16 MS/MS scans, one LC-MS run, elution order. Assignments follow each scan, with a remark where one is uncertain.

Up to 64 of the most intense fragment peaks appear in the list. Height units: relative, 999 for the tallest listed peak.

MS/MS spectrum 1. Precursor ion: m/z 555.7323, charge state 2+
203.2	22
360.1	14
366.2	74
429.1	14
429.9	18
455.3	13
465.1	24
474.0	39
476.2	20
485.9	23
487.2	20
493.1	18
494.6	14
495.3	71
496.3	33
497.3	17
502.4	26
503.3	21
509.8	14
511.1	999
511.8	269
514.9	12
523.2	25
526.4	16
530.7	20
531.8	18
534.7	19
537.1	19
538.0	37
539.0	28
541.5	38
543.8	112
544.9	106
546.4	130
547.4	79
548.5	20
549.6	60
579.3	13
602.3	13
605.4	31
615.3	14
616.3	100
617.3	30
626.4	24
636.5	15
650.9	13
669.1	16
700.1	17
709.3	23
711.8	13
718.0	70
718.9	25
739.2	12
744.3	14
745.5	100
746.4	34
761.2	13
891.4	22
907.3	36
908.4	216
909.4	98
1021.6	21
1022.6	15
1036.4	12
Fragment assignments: y2 at 203.2; y3 at 366.2; y4 at 495.3; parent-H2O^2+ at 546.4; b5 at 616.3; b5 iso1 at 617.3; b6 at 745.5; b6 iso1 at 746.4; b7-NH3 at 891.4; b7 at 908.4; b7 iso1 at 909.4; b8 at 1021.6; b8 iso1 at 1022.6
Best candidate: N(deam)NQEEEYLA
Estimated confidence: 45%
Could also be: NN(deam)QEEEYLA (prob. 40%); NNQ(deam)EEEYLA (prob. 10%)
Localization is not certain.

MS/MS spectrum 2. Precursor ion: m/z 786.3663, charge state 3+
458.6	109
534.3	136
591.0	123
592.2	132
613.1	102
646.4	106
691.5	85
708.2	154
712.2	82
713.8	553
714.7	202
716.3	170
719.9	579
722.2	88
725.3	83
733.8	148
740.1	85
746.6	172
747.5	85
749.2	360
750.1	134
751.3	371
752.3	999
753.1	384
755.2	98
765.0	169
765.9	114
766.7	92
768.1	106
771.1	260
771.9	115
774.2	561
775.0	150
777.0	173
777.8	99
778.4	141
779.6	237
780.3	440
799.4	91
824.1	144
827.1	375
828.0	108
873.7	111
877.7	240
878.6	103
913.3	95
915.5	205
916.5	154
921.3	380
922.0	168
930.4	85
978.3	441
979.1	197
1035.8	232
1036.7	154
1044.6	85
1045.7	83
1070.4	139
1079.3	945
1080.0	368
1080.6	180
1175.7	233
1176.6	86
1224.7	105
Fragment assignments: b11^2+ at 534.3; b12^2+ at 591.0; y5 at 592.2; y6 at 691.5; y12^2+ at 713.8; y20^3+ at 719.9; y13^2+ at 749.2; y21^3+ at 752.3; y7 at 778.4; y15^2+ at 827.1; y16^2+ at 877.7; y8 at 915.5; y8 iso1 at 916.5; y17^2+ at 921.3; b10 at 930.4; y18^2+ at 978.3; y19^2+ at 1035.8; y9 at 1044.6; y20^2+ at 1079.3; y10 at 1175.7; y10 iso1 at 1176.6
Best candidate: TPSDNSTGVAHIMEHSVLC(cam)GSR picked at isotope +2
Estimated confidence: 99%
Could also be: -
Elemental formula: C95H155N31O35S2

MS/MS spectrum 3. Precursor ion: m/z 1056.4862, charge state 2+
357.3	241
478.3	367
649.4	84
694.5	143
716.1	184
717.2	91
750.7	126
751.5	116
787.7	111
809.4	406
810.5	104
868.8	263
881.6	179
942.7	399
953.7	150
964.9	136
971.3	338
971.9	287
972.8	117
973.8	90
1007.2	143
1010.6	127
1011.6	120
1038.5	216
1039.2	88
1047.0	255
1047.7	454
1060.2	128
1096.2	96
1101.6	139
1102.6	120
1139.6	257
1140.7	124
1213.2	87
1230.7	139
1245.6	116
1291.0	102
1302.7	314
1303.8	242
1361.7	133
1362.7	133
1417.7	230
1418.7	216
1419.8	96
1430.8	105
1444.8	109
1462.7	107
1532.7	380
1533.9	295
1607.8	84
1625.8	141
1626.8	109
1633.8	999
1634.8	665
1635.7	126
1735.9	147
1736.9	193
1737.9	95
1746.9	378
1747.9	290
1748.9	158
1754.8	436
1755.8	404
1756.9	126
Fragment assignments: y3 at 357.3; b5 at 478.3; y5 at 649.4; b7 at 694.5; b8 at 809.4; b8 iso1 at 810.5; y7 at 881.6; y15^2+ at 942.7; y16^2+ at 971.3; y8 at 1010.6; parent-H2O^2+ at 1047.0; b10 at 1101.6; b10 iso1 at 1102.6; y9 at 1139.6; y9 iso1 at 1140.7; b11 at 1230.7; y10 at 1302.7; y10 iso1 at 1303.8; b12 at 1361.7; b12 iso1 at 1362.7; y11 at 1417.7; y11 iso1 at 1418.7; b13 at 1462.7; y12 at 1532.7; y12 iso1 at 1533.9; b14-H2O at 1607.8; b14 at 1625.8; b14 iso1 at 1626.8; y13 at 1633.8; y13 iso1 at 1634.8; y14 at 1746.9; y14 iso1 at 1747.9; b15 at 1754.8; b15 iso1 at 1755.8
Best candidate: VAGHLTDDYEEMTYEPLK picked at isotope +1
Estimated confidence: 99%
Could also be: -
Elemental formula: C93H139N21O33S

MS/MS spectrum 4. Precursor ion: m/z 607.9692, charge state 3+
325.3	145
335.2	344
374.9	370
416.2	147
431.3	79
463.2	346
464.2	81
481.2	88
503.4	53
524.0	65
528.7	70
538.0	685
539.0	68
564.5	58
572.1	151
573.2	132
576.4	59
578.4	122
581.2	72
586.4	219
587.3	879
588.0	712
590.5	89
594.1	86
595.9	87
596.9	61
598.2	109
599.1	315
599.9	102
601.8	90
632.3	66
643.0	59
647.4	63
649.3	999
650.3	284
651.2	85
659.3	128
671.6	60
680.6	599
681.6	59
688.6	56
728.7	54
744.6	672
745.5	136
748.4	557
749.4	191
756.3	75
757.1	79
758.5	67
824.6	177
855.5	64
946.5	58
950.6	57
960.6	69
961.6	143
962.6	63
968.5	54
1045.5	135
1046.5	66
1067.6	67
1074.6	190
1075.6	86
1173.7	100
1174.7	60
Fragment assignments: y4^2+ at 325.3; y2 at 335.2; y5^2+ at 374.9; b4 at 416.2; y6^2+ at 431.3; y3 at 463.2; y3 iso1 at 464.2; b9^2+ at 481.2; b10^2+ at 538.0; b11-H2O^2+ at 578.4; b11^2+ at 587.3; y4-NH3 at 632.3; y4 at 649.3; y4 iso1 at 650.3; b12^2+ at 680.6; b13^2+ at 744.6; y5 at 748.4; y5 iso1 at 749.4; b14^2+ at 824.6; b9 at 961.6; b9 iso1 at 962.6; b10 at 1074.6; b10 iso1 at 1075.6; b11 at 1173.7; b11 iso1 at 1174.7
Best candidate: KTGEPVYN(deam)AIVWQC(cam)R
Estimated confidence: 85%
Could also be: other (prob. 15%)
Elemental formula: C81H124N22O24S

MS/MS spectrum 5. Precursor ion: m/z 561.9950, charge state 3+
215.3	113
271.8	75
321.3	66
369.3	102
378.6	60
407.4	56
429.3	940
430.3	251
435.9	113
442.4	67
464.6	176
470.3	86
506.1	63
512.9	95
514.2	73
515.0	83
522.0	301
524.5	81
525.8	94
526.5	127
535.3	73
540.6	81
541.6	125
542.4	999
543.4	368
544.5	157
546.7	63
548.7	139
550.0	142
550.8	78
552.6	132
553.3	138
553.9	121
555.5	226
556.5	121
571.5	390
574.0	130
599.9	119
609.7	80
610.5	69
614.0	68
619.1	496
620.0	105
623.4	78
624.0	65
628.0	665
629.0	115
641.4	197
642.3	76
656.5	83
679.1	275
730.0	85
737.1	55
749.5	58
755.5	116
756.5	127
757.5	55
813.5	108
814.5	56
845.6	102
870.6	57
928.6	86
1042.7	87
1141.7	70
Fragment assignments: y5^2+ at 215.3; y6^2+ at 271.8; y7^2+ at 321.3; y9^2+ at 407.4; y5 at 429.3; y5 iso1 at 430.3; b8^2+ at 435.9; b4 at 442.4; b9^2+ at 464.6; b10-H2O^2+ at 512.9; b10^2+ at 522.0; y6-H2O at 524.5; y6 at 542.4; y6 iso1 at 543.4; b11^2+ at 571.5; b12-H2O^2+ at 619.1; y7-H2O at 623.4; b12^2+ at 628.0; y7 at 641.4; y7 iso1 at 642.3; b6 at 656.5; b7 at 755.5; y8 at 756.5; y8 iso1 at 757.5; y9 at 813.5; y9 iso1 at 814.5; b8 at 870.6; y10 at 928.6; b10 at 1042.7; b11 at 1141.7
Best candidate: KLSILTVDGDVIPAGGK picked at isotope +1
Estimated confidence: 99%
Could also be: -
Elemental formula: C75H131N19O24

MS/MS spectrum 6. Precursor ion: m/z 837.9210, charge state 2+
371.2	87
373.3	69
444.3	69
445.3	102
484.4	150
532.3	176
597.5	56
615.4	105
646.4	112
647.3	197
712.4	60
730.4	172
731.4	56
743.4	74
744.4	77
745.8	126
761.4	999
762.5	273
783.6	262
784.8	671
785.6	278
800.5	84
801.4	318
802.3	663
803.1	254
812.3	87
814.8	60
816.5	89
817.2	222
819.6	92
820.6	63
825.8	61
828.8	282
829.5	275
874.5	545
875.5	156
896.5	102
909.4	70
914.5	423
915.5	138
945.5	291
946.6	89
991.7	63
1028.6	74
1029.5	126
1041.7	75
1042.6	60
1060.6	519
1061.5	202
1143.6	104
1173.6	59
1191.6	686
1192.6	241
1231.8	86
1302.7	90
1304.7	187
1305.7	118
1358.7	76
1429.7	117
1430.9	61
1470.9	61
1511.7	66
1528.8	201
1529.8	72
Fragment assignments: b4 at 371.2; y5 at 445.3; b5 at 484.4; y6 at 532.3; b6-H2O at 597.5; b6 at 615.4; y7 at 647.3; b7-H2O at 712.4; b7 at 730.4; b7 iso1 at 731.4; y8-H2O at 743.4; y8-NH3 at 744.4; y8 at 761.4; y8 iso1 at 762.5; b8 at 801.4; parent-H2O^2+ at 828.8; y9 at 874.5; y9 iso1 at 875.5; b9-H2O at 896.5; b9 at 914.5; b9 iso1 at 915.5; y10 at 945.5; y10 iso1 at 946.6; b10 at 1028.6; y11 at 1060.6; y11 iso1 at 1061.5; b11 at 1143.6; y12-H2O at 1173.6; y12 at 1191.6; y12 iso1 at 1192.6; y13 at 1304.7; y13 iso1 at 1305.7; b14 at 1358.7; b15 at 1429.7; b15 iso1 at 1430.9; b16-NH3 at 1511.7; b16 at 1528.8; b16 iso1 at 1529.8
Best candidate: LAGEIMDALNN(deam)SGAAVK
Estimated confidence: 70%
Could also be: LAGEIMDALN(deam)NSGAAVK (prob. 30%)
Localization is not certain.

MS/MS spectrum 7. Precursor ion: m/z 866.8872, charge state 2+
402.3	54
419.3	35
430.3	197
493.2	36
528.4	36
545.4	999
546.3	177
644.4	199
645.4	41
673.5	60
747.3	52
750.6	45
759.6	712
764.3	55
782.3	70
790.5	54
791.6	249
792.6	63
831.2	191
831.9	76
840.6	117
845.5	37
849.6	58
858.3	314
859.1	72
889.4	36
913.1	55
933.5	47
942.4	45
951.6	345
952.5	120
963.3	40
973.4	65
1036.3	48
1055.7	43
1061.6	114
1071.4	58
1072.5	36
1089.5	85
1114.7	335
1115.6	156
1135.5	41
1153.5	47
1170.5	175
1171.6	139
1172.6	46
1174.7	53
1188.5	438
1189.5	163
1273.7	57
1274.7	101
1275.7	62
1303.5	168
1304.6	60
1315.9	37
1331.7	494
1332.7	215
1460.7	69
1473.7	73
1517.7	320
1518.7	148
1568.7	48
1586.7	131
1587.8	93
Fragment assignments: b4 at 402.3; y4 at 430.3; y5-NH3 at 528.4; y5 at 545.4; y5 iso1 at 546.3; y6 at 644.4; y6 iso1 at 645.4; y13^2+ at 759.6; b7-H2O at 764.3; b7 at 782.3; y7 at 791.6; y7 iso1 at 792.6; parent-H2O^2+ at 858.3; y8-H2O at 933.5; b8 at 942.4; y8 at 951.6; y8 iso1 at 952.5; b9-H2O at 1071.4; b9 at 1089.5; y9 at 1114.7; y9 iso1 at 1115.6; b10-H2O at 1170.5; b10-H2O iso1 at 1171.6; b10 at 1188.5; b10 iso1 at 1189.5; y10 at 1274.7; y10 iso1 at 1275.7; b11 at 1303.5; b11 iso1 at 1304.6; y11 at 1331.7; y11 iso1 at 1332.7; y12 at 1460.7; b13 at 1473.7; y13 at 1517.7; y13 iso1 at 1518.7; b14-H2O at 1568.7; b14 at 1586.7; b14 iso1 at 1587.8
Best candidate: SQGEGC(cam)YC(cam)FVN(deam)GLLK
Estimated confidence: 99%
Could also be: -
Elemental formula: C74H113N19O25S2

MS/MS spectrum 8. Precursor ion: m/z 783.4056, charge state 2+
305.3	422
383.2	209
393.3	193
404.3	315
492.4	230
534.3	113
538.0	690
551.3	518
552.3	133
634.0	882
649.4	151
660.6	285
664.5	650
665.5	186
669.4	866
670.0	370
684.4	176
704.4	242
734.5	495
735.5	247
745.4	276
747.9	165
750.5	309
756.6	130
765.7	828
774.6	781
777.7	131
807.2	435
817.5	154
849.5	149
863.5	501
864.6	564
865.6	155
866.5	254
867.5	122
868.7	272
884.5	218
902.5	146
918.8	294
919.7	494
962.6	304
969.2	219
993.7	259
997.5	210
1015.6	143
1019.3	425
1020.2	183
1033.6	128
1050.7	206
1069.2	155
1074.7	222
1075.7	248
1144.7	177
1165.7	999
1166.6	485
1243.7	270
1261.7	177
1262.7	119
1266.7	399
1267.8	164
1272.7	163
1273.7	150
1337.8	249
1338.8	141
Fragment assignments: y3 at 305.3; b4-H2O at 383.2; y4 at 404.3; y5-NH3 at 534.3; y5 at 551.3; y5 iso1 at 552.3; y12^2+ at 634.0; y6 at 664.5; y6 iso1 at 665.5; y13^2+ at 669.4; b7-H2O at 684.4; parent-H2O^2+ at 774.6; y7 at 777.7; y8 at 864.6; y8 iso1 at 865.6; b9-H2O at 884.5; b9 at 902.5; y9 at 993.7; b10-H2O at 997.5; b10 at 1015.6; y10-NH3 at 1033.6; y10 at 1050.7; b11-H2O at 1144.7; y11 at 1165.7; y11 iso1 at 1166.6; b12-H2O at 1243.7; b12 at 1261.7; b12 iso1 at 1262.7; y12 at 1266.7; y12 iso1 at 1267.8; y13 at 1337.8; y13 iso1 at 1338.8
Best candidate: EVATN(deam)GESILFVGTK
Estimated confidence: 99%
Could also be: -
Elemental formula: C69H112N16O25

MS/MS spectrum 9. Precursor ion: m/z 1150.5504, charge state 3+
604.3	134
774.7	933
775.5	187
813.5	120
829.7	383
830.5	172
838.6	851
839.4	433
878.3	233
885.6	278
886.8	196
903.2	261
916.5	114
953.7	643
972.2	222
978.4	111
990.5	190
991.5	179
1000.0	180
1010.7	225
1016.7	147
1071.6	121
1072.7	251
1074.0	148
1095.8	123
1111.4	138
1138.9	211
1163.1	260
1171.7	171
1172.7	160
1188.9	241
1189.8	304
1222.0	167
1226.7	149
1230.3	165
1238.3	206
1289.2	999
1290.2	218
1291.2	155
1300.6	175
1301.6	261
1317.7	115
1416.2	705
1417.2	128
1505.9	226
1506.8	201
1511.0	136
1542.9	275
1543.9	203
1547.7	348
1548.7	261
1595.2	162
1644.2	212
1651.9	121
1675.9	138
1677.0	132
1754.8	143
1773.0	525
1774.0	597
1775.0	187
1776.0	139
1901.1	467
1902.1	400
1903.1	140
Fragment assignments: y6 at 604.3; y15^2+ at 774.7; y16-H2O^2+ at 829.7; y16^2+ at 838.6; y17^2+ at 903.2; y18^2+ at 953.7; y9 at 990.5; b10 at 1072.7; b11 at 1171.7; b11 iso1 at 1172.7; y22^2+ at 1188.9; y11 at 1189.8; y23^2+ at 1238.3; b12 at 1300.6; b14 at 1542.9; b14 iso1 at 1543.9; y15 at 1547.7; y15 iso1 at 1548.7; y16 at 1675.9; y16 iso1 at 1677.0; b16 at 1773.0; b16 iso1 at 1774.0; b17 at 1901.1; b17 iso1 at 1902.1
Best candidate: VLVDESC(cam)GLVVEEITEQPSSSQAEEQSAGEIK picked at isotope +2
Estimated confidence: 85%
Could also be: other (prob. 15%)
Elemental formula: C143H235N37O59S

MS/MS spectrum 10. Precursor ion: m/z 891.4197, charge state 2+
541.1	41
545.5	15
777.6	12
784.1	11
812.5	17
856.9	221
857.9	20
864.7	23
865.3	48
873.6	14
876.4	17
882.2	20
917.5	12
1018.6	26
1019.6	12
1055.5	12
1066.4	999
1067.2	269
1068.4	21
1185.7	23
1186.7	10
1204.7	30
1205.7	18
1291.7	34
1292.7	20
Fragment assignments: b10 at 865.3; y8 at 917.5; y9 at 1018.6; y9 iso1 at 1019.6; y11 at 1204.7; y11 iso1 at 1205.7; y12 at 1291.7; y12 iso1 at 1292.7
Best candidate: SAAGGFSN(deam)ATDAADWLVK
Estimated confidence: 85%
Could also be: other (prob. 15%)
Elemental formula: C78H116N20O28

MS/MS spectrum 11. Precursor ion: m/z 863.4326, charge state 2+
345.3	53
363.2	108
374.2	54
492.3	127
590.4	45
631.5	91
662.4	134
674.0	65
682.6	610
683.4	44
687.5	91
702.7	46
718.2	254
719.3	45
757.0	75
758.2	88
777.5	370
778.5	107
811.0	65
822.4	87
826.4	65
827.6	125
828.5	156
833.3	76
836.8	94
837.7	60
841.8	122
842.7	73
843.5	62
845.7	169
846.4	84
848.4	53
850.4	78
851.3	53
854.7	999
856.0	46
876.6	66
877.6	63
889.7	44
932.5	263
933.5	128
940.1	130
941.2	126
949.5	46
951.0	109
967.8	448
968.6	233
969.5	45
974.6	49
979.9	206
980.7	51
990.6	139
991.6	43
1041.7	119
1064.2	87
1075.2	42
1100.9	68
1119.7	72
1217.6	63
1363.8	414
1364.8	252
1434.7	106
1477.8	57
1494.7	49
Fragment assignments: b3 at 363.2; y4 at 492.3; b5-NH3 at 590.4; y6 at 662.4; y12^2+ at 682.6; y13^2+ at 718.2; y7 at 777.5; y7 iso1 at 778.5; a7 at 822.4; b7-NH3 at 833.3; b7 at 850.4; b7 iso1 at 851.3; parent-H2O^2+ at 854.7; y8 at 876.6; b8-NH3 at 932.5; b8-NH3 iso1 at 933.5; b8 at 949.5; y9 at 990.6; y9 iso1 at 991.6; y10 at 1119.7; b11-NH3 at 1217.6; y12 at 1363.8; y12 iso1 at 1364.8; y13 at 1434.7; b13-NH3 at 1477.8; b13 at 1494.7
Best candidate: QYAPFENVN(deam)GLFIGR
Estimated confidence: 99%
Could also be: -
Elemental formula: C80H116N20O23

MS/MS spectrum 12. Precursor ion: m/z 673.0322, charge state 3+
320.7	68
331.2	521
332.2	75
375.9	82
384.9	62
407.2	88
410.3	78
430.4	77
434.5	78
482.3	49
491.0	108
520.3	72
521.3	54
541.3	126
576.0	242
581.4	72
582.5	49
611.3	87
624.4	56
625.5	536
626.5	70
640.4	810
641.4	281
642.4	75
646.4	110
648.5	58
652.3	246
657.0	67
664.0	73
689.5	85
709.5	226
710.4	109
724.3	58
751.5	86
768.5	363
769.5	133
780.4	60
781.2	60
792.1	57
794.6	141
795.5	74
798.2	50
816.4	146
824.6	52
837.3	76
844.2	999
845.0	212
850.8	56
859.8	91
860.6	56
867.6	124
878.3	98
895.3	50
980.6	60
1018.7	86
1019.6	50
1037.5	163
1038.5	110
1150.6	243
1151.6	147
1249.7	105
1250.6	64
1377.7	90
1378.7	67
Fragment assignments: y6^2+ at 320.7; y3 at 331.2; y7^2+ at 384.9; b3 at 410.3; y4 at 430.4; y8^2+ at 434.5; y9^2+ at 491.0; b4 at 541.3; b10^2+ at 576.0; b11^2+ at 625.5; y6 at 640.4; y6 iso1 at 641.4; b5-NH3 at 652.3; b12^2+ at 689.5; y7-NH3 at 751.5; y7 at 768.5; y7 iso1 at 769.5; b14^2+ at 794.6; b15^2+ at 844.2; y8 at 867.6; y16^2+ at 878.3; y9 at 980.6; b9 at 1037.5; b9 iso1 at 1038.5; b10 at 1150.6; b10 iso1 at 1151.6; b11 at 1249.7; b11 iso1 at 1250.6; b12 at 1377.7; b12 iso1 at 1378.7
Best candidate: YVFMQPN(deam)GVLVQPLVPSK
Estimated confidence: 98%
Could also be: -
Elemental formula: C95H149N21O25S

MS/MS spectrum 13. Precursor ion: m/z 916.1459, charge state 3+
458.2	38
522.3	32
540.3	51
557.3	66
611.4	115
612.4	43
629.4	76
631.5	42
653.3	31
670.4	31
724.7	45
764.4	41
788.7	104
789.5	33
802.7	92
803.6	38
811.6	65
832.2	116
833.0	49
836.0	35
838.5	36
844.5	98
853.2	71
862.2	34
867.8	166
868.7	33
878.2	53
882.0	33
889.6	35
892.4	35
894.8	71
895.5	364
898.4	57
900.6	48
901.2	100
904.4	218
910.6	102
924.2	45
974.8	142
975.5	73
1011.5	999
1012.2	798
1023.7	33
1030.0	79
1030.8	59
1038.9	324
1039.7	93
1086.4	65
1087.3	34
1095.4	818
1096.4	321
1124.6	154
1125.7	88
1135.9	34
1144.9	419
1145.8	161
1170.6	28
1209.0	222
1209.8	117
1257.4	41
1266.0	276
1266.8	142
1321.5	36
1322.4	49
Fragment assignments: b4 at 458.2; b5-NH3 at 540.3; b5 at 557.3; b6-NH3 at 653.3; b6 at 670.4; y14^2+ at 788.7; b16^2+ at 811.6; y15^2+ at 832.2; y23^3+ at 844.5; y16^2+ at 867.8; y7 at 910.6; y17^2+ at 924.2; y18^2+ at 974.8; y8 at 1023.7; y19^2+ at 1038.9; y20^2+ at 1095.4; y9 at 1124.6; y9 iso1 at 1125.7; y21^2+ at 1144.9; b11 at 1170.6; y22^2+ at 1209.0; y23^2+ at 1266.0
Best candidate: NTNQVIQTLASGAHSVTIPYNIFEK picked at isotope +1
Estimated confidence: 98%
Could also be: -
Elemental formula: C122H193N33O39

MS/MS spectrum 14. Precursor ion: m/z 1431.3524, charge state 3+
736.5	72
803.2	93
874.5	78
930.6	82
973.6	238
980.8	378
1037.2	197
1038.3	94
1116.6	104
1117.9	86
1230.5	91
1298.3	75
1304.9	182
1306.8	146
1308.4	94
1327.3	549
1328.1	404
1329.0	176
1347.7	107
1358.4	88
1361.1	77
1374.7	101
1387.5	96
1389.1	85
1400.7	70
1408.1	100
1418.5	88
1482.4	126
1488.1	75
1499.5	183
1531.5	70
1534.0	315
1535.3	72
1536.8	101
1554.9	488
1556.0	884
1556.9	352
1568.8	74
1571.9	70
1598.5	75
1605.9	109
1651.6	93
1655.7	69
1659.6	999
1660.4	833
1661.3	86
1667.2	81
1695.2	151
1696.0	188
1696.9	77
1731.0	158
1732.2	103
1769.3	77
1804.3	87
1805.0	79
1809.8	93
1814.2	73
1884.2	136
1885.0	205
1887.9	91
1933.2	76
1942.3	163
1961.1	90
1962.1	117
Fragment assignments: a8 at 874.5; b9 at 973.6; y17^2+ at 980.8; b11 or y11 at 1230.5; y24^2+ at 1387.5; y26^2+ at 1488.1; b14-H2O at 1499.5; y14-NH3 at 1568.8; y29^2+ or b15-H2O at 1659.6; y30^2+ at 1695.2; y31^2+ or y15-H2O at 1731.0; y32^2+ at 1804.3; b17 at 1887.9; y34^2+ at 1942.3; y17 at 1961.1; y17 iso1 at 1962.1
Best candidate: VPLVDC(cam)FAAPC(cam)SEAC(cam)PISQDIPDYIELLGEN(deam)KPMEALK picked at isotope +1
Estimated confidence: 45%
Could also be: VPLVDC(cam)FAAPC(cam)SEAC(cam)PISQ(deam)DIPDYIELLGENKPMEALK picked at isotope +1 (prob. 35%); VPLVDC(cam)FAAPC(cam)SEAC(cam)PISQDIPDYIELLGENKPMEALK picked at isotope +2 (prob. 10%)
The 1 Da shift has two readings: isotope or deamidation.

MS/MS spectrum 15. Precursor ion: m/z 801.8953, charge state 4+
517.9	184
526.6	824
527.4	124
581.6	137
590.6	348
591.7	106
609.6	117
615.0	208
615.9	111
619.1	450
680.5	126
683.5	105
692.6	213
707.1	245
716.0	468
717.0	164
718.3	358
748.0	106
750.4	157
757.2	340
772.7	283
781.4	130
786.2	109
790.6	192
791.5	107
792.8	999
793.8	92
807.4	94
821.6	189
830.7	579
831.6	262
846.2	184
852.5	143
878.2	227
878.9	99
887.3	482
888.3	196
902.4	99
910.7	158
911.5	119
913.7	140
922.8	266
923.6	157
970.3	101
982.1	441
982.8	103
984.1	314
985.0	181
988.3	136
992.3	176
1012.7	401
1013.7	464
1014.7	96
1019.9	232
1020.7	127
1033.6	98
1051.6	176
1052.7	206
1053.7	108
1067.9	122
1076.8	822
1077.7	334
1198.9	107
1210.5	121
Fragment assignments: y9^2+ at 526.6; y10^2+ at 590.6; b11^2+ at 615.0; y11^2+ at 619.1; b12^2+ at 680.5; b13^2+ at 716.0; b19^3+ at 718.3; y6 at 750.4; y13^2+ at 757.2; b14^2+ at 772.7; y7 at 807.4; y14^2+ at 830.7; y15^2+ at 887.3; b16^2+ at 910.7; y16^2+ at 922.8; b26^3+ at 982.1; b17^2+ at 984.1; y17^2+ at 988.3; b18^2+ at 1012.7; y9-H2O at 1033.6; y9 at 1051.6; y18^2+ at 1052.7; b19^2+ at 1076.8; b21^2+ at 1198.9; b11-H2O at 1210.5
Best candidate: ETYALAHELAEMALM(ox)EFGKPFGTQNFLK picked at isotope +2
Estimated confidence: 98%
Could also be: -
Elemental formula: C146H220N34O43S2

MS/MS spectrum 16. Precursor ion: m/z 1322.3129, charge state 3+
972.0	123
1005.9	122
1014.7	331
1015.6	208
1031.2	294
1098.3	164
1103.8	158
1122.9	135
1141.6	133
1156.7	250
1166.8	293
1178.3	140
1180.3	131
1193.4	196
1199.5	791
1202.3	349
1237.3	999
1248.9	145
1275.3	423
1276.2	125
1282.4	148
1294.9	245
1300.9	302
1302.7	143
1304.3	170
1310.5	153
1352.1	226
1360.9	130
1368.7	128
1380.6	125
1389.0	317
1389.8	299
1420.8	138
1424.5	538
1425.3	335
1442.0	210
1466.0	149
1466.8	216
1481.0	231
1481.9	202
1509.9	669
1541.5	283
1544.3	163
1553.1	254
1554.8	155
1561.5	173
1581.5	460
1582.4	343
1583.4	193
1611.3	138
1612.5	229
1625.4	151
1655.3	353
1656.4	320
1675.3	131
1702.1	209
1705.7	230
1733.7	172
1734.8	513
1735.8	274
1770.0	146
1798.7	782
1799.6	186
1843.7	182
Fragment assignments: y33^3+ at 1156.7; y21^2+ at 1166.8; y35^3+ at 1199.5; y22^2+ at 1202.3; y36^3+ at 1237.3; y12 at 1368.7; y25^2+ at 1389.0; y26^2+ at 1424.5; y28^2+ at 1509.9; y30^2+ at 1581.5; b32-H2O^2+ at 1612.5; y31^2+ at 1655.3; y32^2+ at 1705.7; y34^2+ at 1770.0; y35^2+ at 1798.7
Best candidate: VGVIGAGTM(ox)GSGIAQVFASTDGYEVVLC(cam)DIKQ(deam)EFADGGK picked at isotope +1
Estimated confidence: 75%
Could also be: VGVIGAGTM(ox)GSGIAQVFASTDGYEVVLC(cam)DIKQEFADGGK picked at isotope +2 (prob. 10%)
The 1 Da shift has two readings: isotope or deamidation.

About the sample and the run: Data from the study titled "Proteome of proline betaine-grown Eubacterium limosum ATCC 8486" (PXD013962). Species: Eubacterium limosum. The study asks which enzymes let the human gut acetogen Eubacterium limosum demethylate proline betaine to N-methyl proline. Cells grown on defined medium with proline betaine were profiled by proteomics, and the proteomes were compared with lactate-grown cells to find the proline betaine:tetrahydrofolate methyltransferase system. Anaerobic cultures harvested at OD600 0.45; cryogrinding, RIPA and urea/thiourea lysis, TCA precipitation, trypsin digestion; 2D LC (high-pH C18, 8 fractions, then low-pH C18) on Orbitrap Fusion with CID/ETD ion-trap MS2. Experimental condition: strain: ATCC 8486; material: cells; medium: defined medium with 50 mM proline betaine; treatment: growth substrate proline betaine. Digestion was done with trypsin. The spectra were recorded on Orbitrap Fusion. Low-resolution MS/MS; allow 0.5 m/z on fragment masses.